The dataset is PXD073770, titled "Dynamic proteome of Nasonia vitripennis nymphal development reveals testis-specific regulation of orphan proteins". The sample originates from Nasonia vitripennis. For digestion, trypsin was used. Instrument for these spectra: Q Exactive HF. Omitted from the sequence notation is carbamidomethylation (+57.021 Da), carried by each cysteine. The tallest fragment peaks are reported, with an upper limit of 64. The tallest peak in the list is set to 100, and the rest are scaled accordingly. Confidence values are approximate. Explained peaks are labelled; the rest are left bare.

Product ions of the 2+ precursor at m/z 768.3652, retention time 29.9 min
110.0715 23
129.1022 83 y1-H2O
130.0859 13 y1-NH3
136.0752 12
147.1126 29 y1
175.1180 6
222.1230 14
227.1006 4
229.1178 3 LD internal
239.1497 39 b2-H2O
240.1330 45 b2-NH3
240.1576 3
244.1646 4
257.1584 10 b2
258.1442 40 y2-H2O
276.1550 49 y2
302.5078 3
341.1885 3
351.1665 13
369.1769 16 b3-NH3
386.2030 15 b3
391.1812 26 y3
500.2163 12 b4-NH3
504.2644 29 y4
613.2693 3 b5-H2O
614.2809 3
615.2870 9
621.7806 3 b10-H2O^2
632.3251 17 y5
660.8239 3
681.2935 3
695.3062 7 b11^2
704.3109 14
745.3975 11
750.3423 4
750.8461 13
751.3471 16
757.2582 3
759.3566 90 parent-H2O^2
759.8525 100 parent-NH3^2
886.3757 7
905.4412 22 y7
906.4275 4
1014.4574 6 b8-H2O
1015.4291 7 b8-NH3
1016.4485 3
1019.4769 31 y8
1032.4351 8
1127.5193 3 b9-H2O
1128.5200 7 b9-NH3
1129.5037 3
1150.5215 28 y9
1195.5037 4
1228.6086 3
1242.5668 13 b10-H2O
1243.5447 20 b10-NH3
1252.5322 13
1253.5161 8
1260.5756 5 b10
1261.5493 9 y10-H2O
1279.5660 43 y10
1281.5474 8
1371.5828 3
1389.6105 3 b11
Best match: QKEMNCLQLDEK (99%)
Modified residues: only the fixed ones
Formula: C62H106N18O23S2
Calculated mass: 1534.7120 Da
Bonds covered: 9 of 11
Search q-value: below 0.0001
Protein's organism: Nasonia vitripennis
Neutral mass: 1534.716 Da